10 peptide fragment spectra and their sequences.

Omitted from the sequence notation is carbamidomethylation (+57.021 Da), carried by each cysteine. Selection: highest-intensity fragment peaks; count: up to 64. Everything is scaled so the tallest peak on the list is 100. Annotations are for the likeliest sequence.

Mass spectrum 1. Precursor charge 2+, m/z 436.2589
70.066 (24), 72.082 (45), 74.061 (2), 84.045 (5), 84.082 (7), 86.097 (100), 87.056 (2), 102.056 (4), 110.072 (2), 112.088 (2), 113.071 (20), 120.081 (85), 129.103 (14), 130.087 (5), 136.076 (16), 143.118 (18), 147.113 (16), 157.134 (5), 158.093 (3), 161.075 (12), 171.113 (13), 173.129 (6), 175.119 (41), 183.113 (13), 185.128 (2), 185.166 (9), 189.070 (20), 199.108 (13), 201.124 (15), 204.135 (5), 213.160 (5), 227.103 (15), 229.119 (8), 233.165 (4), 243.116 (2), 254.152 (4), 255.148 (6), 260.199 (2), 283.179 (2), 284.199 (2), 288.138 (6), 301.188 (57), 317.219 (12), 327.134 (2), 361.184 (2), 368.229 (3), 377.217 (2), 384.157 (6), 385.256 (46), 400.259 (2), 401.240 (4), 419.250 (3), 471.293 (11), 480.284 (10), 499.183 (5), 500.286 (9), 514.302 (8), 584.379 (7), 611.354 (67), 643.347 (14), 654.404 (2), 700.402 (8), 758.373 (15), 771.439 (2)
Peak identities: 70.066 = imm(P); 72.082 = imm(V); 84.082 = imm(K-NH3); 86.097 = imm(L/I); 129.103 = y1-H2O; 130.087 = y1-NH3; 147.113 = y1; 161.075 = a2; 189.070 = b2; 204.135 = y2; 254.152 = int. VPG; 283.179 = y3-H2O; 284.199 = int. VLA; 288.138 = b3; 301.188 = y3; 400.259 = y4; 471.293 = y5; 584.379 = y6
Interpretation: GMVLAVPGK
Confidence: 99%
Alternative assignments: -
Error: +4.1 ppm
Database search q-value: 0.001
Protein's organism: Sordaria macrospora
Observed mass: 870.503 Da

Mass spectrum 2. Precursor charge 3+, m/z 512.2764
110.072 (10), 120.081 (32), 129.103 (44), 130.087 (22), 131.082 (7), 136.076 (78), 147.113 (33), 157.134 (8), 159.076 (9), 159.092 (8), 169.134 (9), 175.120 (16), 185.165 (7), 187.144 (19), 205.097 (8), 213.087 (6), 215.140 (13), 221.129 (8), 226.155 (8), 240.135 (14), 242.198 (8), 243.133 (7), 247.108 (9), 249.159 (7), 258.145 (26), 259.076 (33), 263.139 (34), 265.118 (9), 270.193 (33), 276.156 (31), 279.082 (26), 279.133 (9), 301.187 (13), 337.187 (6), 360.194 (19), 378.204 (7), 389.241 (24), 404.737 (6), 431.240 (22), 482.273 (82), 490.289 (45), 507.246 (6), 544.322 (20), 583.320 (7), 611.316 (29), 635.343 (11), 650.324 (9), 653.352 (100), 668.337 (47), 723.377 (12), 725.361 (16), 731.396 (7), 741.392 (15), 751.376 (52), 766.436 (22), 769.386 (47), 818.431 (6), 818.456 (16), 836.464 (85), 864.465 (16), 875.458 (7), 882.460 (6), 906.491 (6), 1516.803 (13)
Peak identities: 129.103 = y1-H2O; 130.087 = y1-NH3; 131.082 = int. GT-CO; 136.076 = imm(Y); 147.113 = y1; 159.076 = int. GT; 175.120 = b3-H2O++; 187.144 = int. TI-CO; 213.087 = int. PD; 215.140 = int. TI; 242.198 = a2; 243.133 = int. LE; 247.108 = int. YT-H2O; 258.145 = y2-H2O; 265.118 = int. YT; 270.193 = b2; 276.156 = y2; 360.194 = int. TIY-H2O; 378.204 = int. TIY; 389.241 = y3; 482.273 = b4; 490.289 = y4; 507.246 = int. YTLE; 583.320 = a5; 611.316 = b5; 635.343 = y5-H2O; 650.324 = b6-H2O; 653.352 = y5; 668.337 = b6; 741.392 = a7; 751.376 = b7-H2O; 766.436 = y6; 769.386 = b7; 864.465 = b8-H2O; 906.491 = y8-H2O
Interpretation: RLPDEGTIYTLEK
Confidence: 99%
Alternative assignments: -
Error: +2.3 ppm
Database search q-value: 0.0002
Protein's organism: Sordaria macrospora
Observed mass: 1533.807 Da

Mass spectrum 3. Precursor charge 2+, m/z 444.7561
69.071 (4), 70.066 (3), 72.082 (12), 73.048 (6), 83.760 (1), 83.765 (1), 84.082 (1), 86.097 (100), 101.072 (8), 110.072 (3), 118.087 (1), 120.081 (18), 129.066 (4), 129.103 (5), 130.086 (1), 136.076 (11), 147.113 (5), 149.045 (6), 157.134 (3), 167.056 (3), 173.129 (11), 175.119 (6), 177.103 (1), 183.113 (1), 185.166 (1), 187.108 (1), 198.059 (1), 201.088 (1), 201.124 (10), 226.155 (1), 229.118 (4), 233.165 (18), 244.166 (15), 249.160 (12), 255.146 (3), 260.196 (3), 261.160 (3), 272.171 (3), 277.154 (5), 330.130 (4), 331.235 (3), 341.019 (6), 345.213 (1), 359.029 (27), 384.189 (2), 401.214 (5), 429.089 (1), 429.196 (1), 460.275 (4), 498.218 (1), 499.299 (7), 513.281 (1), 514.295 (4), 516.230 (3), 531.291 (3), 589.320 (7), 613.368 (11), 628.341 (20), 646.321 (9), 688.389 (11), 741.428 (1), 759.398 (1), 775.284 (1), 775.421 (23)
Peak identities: 72.082 = imm(V); 84.082 = imm(K-NH3); 86.097 = imm(L/I); 129.103 = y1-H2O; 130.086 = y1-NH3; 147.113 = y1; 173.129 = a2; 183.113 = b2-H2O; 187.108 = int. SV; 201.088 = int. EA; 201.124 = b2; 229.118 = int. VE; 260.196 = y2; 330.130 = int. EEA; 331.235 = y3; 429.196 = int. VEEA; 460.275 = y4; 589.320 = y5; 688.389 = y6; 775.421 = y7
Interpretation: ISVEEALK
Confidence: 99%
Alternative assignments: -
Error: +1.4 ppm
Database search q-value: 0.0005
Protein's organism: Sordaria macrospora
Observed mass: 887.498 Da

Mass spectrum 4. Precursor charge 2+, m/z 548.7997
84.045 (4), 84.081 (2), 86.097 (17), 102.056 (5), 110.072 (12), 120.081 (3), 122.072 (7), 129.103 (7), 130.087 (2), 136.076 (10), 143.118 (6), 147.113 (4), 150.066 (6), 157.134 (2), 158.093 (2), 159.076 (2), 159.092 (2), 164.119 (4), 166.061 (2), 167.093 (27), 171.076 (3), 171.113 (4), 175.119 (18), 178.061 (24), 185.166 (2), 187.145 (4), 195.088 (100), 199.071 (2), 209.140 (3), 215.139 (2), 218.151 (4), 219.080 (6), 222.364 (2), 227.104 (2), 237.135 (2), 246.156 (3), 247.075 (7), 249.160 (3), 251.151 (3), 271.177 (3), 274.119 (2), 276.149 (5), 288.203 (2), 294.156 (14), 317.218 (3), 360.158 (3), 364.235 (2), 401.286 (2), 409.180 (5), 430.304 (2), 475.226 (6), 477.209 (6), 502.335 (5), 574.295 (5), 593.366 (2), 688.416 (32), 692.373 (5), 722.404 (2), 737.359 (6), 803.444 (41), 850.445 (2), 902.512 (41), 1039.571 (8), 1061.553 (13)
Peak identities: 86.097 = imm(L/I); 110.072 = imm(H); 158.093 = y1-NH3; 159.092 = imm(W); 167.093 = a2; 175.119 = y1; 187.145 = int. TI-CO; 195.088 = b2; 209.140 = int. HV-CO; 215.139 = int. TI; 237.135 = int. HV; 271.177 = y2-NH3; 276.149 = b3-H2O; 288.203 = y2; 294.156 = b3; 401.286 = y3; 409.180 = b4; 502.335 = y4; 688.416 = y5; 803.444 = y6; 902.512 = y7; 1039.571 = y8
Interpretation: GHVDWTIIR
Confidence: 99%
Alternative assignments: -
Error: +2.1 ppm
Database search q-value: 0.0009
Protein's organism: Sordaria macrospora
Observed mass: 1095.585 Da

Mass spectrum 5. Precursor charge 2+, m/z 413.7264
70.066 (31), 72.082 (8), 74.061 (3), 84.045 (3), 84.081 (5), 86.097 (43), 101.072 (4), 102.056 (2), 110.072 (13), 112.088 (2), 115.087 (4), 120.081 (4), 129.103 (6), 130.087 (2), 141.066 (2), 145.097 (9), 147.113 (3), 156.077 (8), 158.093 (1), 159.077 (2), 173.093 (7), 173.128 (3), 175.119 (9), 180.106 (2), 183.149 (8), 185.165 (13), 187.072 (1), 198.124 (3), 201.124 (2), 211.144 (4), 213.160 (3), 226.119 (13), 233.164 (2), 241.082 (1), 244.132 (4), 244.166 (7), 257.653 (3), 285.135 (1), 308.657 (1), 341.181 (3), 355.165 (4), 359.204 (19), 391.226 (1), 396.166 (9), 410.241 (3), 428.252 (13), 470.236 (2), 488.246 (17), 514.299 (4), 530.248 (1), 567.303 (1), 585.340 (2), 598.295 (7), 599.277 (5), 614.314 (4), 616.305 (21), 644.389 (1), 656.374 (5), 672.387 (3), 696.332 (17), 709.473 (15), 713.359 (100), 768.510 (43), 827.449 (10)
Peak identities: 70.066 = imm(P); 84.045 = imm(E-H2O); 86.097 = imm(L/I); 101.072 = imm(Q); 102.056 = imm(E); 112.088 = imm(R-NH3); 158.093 = y1-NH3; 175.119 = y1; 183.149 = a2; 198.124 = int. PQ-CO; 211.144 = b2; 226.119 = int. PQ; 308.657 = y5++; 359.204 = y3; 470.236 = y4-H2O; 488.246 = y4; 598.295 = y5-H2O; 599.277 = y5-NH3; 616.305 = y5; 696.332 = y6-NH3; 713.359 = y6
Interpretation: LPQEPSR
Confidence: 99%
Alternative assignments: -
Error: +4.6 ppm
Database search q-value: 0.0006
Protein's organism: Sordaria macrospora
Observed mass: 825.438 Da

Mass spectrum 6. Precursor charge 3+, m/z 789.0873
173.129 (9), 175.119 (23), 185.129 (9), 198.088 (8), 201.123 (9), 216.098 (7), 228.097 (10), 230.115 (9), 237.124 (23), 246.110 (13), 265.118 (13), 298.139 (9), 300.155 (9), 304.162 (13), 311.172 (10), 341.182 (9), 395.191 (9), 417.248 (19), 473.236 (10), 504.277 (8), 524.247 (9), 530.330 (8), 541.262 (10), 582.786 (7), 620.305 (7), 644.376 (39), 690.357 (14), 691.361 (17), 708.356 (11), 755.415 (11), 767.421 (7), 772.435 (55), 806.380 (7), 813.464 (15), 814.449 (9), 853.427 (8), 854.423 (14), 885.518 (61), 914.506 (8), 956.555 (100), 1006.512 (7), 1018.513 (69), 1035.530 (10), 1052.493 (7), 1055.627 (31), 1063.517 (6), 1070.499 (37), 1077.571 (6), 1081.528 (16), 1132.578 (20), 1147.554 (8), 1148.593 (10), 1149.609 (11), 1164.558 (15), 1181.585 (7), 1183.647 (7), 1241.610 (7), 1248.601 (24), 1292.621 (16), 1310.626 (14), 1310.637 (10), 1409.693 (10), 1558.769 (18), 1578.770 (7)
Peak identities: 173.129 = int. SI-CO; 175.119 = y1; 185.129 = int. IA; 201.123 = int. SI; 228.097 = b3-H2O; 230.115 = int. TQ; 246.110 = b3; 304.162 = y2; 341.182 = b4-H2O; 417.248 = y3; 530.330 = y4; 541.262 = b11++; 582.786 = b12-H2O++; 644.376 = y5; 755.415 = y6-NH3; 772.435 = y6; 885.518 = y7; 956.555 = y8; 1055.627 = y9; 1063.517 = b11-H2O; 1081.528 = b11; 1164.558 = b12-H2O; 1292.621 = b13-H2O; 1310.637 = b13; 1409.693 = b14
Interpretation: SASIAQVHDTATQVALQNIIER
Confidence: 99%
Alternative assignments: -
Error: +0.1 ppm
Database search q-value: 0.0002
Protein's organism: Sordaria macrospora
Observed mass: 2364.240 Da

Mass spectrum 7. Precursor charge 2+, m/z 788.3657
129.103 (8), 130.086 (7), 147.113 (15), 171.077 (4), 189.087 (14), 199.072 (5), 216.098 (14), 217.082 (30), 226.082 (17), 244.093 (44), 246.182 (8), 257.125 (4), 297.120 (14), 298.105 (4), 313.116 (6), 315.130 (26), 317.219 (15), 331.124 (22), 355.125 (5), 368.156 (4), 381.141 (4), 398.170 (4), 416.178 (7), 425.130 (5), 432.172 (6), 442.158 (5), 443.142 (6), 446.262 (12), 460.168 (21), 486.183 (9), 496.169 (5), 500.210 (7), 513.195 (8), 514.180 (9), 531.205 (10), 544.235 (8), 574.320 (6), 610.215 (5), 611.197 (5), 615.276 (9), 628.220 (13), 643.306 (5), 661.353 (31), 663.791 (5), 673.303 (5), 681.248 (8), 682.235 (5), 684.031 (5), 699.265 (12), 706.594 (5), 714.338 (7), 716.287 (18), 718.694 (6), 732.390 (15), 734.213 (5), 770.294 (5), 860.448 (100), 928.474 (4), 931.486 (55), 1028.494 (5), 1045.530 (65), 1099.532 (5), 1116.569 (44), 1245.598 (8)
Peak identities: 129.103 = y1-H2O; 130.086 = y1-NH3; 147.113 = y1; 189.087 = a2; 199.072 = b2-H2O; 216.098 = int. SQ; 217.082 = b2; 226.082 = int. EN-H2O; 244.093 = int. EN; 246.182 = y2; 257.125 = int. ANA; 297.120 = int. NEA-H2O; 313.116 = b3-H2O; 315.130 = int. NEA; 317.219 = y3; 331.124 = b3; 416.178 = int. ASQE; 432.172 = a4; 442.158 = b4-H2O; 443.142 = b4-NH3; 446.262 = y4; 460.168 = b4; 513.195 = b5-H2O; 514.180 = b5-NH3; 531.205 = b5; 574.320 = y5; 628.220 = b6-NH3; 661.353 = y6; 699.265 = b7-NH3; 716.287 = b7; 732.390 = y7; 770.294 = b8-NH3; 860.448 = y9; 931.486 = y10; 1028.494 = y11-NH3; 1045.530 = y11; 1099.532 = y12-NH3; 1116.569 = y12; 1245.598 = y13
Interpretation: SENEANAAGASQEAVK
Confidence: 99%
Alternative assignments: -
Error: -0.3 ppm
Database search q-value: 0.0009
Protein's organism: Sordaria macrospora
Observed mass: 1574.717 Da

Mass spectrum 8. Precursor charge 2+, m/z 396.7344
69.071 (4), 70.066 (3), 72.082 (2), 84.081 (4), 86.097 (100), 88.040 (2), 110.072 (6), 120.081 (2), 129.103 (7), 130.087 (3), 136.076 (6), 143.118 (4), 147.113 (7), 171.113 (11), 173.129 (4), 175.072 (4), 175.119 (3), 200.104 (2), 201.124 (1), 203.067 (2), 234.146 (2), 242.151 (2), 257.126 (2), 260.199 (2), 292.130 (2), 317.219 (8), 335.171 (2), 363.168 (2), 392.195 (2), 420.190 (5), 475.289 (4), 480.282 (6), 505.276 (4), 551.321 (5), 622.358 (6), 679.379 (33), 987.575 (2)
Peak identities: 84.081 = imm(K-NH3); 86.097 = imm(L/I); 129.103 = y1-H2O; 130.087 = y1-NH3; 136.076 = imm(Y); 143.118 = a2; 147.113 = y1; 171.113 = b2; 200.104 = int. GAA; 242.151 = b3; 260.199 = y2; 292.130 = int. AYG; 317.219 = y3; 363.168 = int. GAAY; 480.282 = y4; 551.321 = y5; 622.358 = y6; 679.379 = y7
Interpretation: IGAAYGIK
Confidence: 99%
Alternative assignments: -
Error: +0.1 ppm
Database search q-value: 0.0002
Protein's organism: Sordaria macrospora
Observed mass: 791.454 Da

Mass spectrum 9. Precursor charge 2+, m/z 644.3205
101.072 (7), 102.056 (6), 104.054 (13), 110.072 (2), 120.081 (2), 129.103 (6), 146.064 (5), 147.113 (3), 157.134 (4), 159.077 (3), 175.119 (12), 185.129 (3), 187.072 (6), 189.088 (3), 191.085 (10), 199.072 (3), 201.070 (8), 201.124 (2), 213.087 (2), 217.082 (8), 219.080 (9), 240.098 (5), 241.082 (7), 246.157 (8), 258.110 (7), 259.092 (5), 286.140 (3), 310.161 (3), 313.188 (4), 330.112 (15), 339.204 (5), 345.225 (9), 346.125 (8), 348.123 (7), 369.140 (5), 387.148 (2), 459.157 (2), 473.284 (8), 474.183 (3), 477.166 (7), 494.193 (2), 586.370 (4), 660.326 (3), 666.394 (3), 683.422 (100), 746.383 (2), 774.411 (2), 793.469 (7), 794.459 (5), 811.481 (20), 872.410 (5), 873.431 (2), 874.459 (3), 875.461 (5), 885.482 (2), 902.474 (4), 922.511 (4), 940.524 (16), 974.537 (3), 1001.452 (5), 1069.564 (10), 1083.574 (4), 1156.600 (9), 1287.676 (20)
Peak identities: 101.072 = imm(Q); 102.056 = imm(E); 104.054 = imm(M); 175.119 = y1; 189.088 = int. SE-CO; 191.085 = a2; 199.072 = int. SE-H2O; 201.070 = b2-H2O; 217.082 = int. SE; 219.080 = b2; 240.098 = int. EQ-H2O; 241.082 = int. EE-H2O; 246.157 = y2; 258.110 = int. EQ; 259.092 = int. EE; 330.112 = b3-H2O; 339.204 = int. QPL; 345.225 = y3; 346.125 = int. SEE; 348.123 = b3; 459.157 = b4-H2O; 473.284 = y4; 474.183 = int. SEEQ; 477.166 = b4; 586.370 = y5; 666.394 = y6-NH3; 683.422 = y6; 794.459 = y7-NH3; 811.481 = y7; 922.511 = y8-H2O; 940.524 = y8; 1069.564 = y9; 1156.600 = y10
Interpretation: MSEEQPLQVAR
Confidence: 99%
Alternative assignments: -
Error: -1.9 ppm
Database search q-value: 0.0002
Protein's organism: Sordaria macrospora
Observed mass: 1286.626 Da

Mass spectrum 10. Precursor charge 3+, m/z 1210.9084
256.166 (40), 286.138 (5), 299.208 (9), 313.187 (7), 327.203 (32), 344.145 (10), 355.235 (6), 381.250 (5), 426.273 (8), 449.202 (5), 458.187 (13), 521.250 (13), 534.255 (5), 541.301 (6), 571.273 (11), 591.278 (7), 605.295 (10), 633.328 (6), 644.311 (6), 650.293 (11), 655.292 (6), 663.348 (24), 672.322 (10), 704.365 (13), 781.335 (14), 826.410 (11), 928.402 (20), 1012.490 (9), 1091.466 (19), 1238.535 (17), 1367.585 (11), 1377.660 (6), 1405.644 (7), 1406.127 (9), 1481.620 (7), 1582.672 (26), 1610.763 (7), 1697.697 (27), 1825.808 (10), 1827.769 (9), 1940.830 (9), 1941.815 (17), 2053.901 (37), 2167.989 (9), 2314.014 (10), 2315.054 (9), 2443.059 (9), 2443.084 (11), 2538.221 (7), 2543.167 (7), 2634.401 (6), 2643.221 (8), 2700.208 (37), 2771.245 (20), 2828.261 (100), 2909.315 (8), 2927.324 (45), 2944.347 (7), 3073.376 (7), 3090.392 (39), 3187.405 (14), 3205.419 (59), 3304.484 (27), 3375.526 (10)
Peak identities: 256.166 = b3; 286.138 = int. AVD; 299.208 = a4; 327.203 = b4; 355.235 = int. ALAV; 426.273 = b5; 449.202 = int. AVDY; 521.250 = y4; 541.301 = b6; 650.293 = y5; 704.365 = b7; 781.335 = y6; 928.402 = y7; 1091.466 = y8; 1238.535 = y9; 1367.585 = y10; 1405.644 = y24-H2O++; 1406.127 = y24-NH3++; 1481.620 = y11; 1582.672 = y12; 1697.697 = y13; 1825.808 = y14; 1940.830 = y15; 2053.901 = y16; 2314.014 = y18; 2443.084 = y19; 2643.221 = y21; 2700.208 = y22; 2771.245 = y23; 2828.261 = y24; 2909.315 = y25-H2O; 2927.324 = y25; 3073.376 = y26-NH3; 3090.392 = y26; 3187.405 = y27-H2O; 3205.419 = y27; 3304.484 = y28; 3375.526 = y29
Interpretation: AALAVDYVGAGTVEFILDKDTNEFYFMEMNTR
Confidence: 99%
Alternative assignments: -
Error: -0.7 ppm
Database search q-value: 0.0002
Protein's organism: Sordaria macrospora
Observed mass: 3629.703 Da

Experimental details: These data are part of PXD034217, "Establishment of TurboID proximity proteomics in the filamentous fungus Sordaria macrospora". Sample from Sordaria macrospora. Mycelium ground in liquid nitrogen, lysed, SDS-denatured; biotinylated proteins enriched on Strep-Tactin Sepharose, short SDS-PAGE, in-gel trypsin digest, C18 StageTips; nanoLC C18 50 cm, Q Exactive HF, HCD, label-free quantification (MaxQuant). The peptides result from digestion with trypsin. Instrument of acquisition: Q Exactive HF. The software merged each recognised isotope cluster into one peak at charge 1.